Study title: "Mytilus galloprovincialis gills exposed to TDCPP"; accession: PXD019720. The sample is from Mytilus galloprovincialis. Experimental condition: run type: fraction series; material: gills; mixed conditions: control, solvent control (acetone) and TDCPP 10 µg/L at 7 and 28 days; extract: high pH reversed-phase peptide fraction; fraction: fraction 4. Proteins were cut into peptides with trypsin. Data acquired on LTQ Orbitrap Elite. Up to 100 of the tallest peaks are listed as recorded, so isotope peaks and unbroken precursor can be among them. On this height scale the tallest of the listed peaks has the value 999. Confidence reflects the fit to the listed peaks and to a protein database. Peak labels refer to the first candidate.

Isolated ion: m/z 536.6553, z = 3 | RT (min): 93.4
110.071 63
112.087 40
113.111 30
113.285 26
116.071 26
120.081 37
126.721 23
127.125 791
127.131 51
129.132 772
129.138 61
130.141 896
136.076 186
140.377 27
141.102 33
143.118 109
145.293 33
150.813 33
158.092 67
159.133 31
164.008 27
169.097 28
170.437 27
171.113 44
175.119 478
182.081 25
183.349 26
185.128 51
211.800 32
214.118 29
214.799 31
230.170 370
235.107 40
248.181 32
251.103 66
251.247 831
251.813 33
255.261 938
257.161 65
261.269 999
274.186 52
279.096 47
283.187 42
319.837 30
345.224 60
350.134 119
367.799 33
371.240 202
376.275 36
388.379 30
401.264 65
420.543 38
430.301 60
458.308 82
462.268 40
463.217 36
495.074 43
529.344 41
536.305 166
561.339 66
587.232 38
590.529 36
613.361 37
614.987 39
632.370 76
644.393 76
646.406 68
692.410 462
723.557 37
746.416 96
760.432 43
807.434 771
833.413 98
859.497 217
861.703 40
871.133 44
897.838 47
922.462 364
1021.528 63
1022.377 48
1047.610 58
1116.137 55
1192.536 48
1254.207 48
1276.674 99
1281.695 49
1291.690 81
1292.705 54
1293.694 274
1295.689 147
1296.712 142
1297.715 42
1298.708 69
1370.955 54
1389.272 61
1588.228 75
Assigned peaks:
- y1, 175.119
- y2, 274.186
- y3, 345.224
- y4, 458.308
- y5, 529.344
- y6, 692.410
- y7, 807.434
- y8, 922.462
- y9, 1021.528
- b3(2+), 401.264
- b7(2+), 632.370
- y1-NH3, 158.092
- y2-NH3, 257.161
- int(DYA), 350.134
- int(DYAL), 463.217
- imm(R-NH3), 112.087
- imm(Y), 136.076
- tag ion, 230.170
- tag reporter, 127.125
- tag reporter, 127.131
- tag reporter, 129.132
- tag reporter, 129.138
- tag reporter, 130.141
Hits:
1. (+229.16)-K(+229.16)VN(+0.98)DYALAVR: confident, 99%
Formula: C67[13C]8H124N16[15N]2O20; Error: -0.5 ppm; Backbone bonds with an ion: 9 of 9; Taxon: Mytilus galloprovincialis; Neutral mass: 1606.944 Da; Order not shown by the fragments: none